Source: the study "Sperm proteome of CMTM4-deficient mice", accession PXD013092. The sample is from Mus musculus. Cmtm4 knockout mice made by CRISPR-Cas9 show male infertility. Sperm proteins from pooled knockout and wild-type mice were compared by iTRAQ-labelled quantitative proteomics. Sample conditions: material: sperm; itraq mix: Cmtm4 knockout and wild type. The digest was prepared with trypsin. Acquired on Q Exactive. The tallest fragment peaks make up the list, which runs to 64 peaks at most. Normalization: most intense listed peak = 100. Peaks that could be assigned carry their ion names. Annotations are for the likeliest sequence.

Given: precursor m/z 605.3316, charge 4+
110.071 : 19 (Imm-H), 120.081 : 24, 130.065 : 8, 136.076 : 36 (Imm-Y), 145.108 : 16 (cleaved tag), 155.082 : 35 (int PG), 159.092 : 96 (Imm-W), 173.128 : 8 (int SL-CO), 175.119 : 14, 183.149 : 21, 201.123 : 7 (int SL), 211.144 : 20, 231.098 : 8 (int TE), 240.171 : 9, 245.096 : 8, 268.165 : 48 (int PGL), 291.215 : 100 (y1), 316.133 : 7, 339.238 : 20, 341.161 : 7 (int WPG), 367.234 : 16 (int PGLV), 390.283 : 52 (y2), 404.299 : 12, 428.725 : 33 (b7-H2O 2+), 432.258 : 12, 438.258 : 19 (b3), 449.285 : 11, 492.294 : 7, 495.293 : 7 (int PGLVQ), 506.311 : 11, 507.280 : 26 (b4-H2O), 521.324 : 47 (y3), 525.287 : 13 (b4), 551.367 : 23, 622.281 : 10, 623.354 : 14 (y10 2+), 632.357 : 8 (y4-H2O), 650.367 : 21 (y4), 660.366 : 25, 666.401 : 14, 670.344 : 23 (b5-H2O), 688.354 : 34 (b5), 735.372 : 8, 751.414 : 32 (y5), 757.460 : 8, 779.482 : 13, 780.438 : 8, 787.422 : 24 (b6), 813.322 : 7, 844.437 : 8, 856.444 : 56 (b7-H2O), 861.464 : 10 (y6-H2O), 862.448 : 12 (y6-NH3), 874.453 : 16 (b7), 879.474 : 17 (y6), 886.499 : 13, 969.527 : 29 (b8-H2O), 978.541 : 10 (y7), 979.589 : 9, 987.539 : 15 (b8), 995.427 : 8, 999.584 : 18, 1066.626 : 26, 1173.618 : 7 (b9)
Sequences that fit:
* (itraq4)-HGVSYVSLWPGLVQTEMVK(itraq4) | firm, 99%
Mods: an iTRAQ 4-plex tag on the N-terminus and an iTRAQ 4-plex tag on K19; Chemical formula: C106[13C]6H176N26[15N]2O29S; Theoretical neutral mass: 2417.3021 Da; Explained intensity: 71%; Backbone bonds with an ion: 14 of 18; From protein: Dehydrogenase/reductase SDR family member 1 (Dhrs1, Q99L04); Protein positions: 184-202; Order taken from the database: H1-V3, P10-L12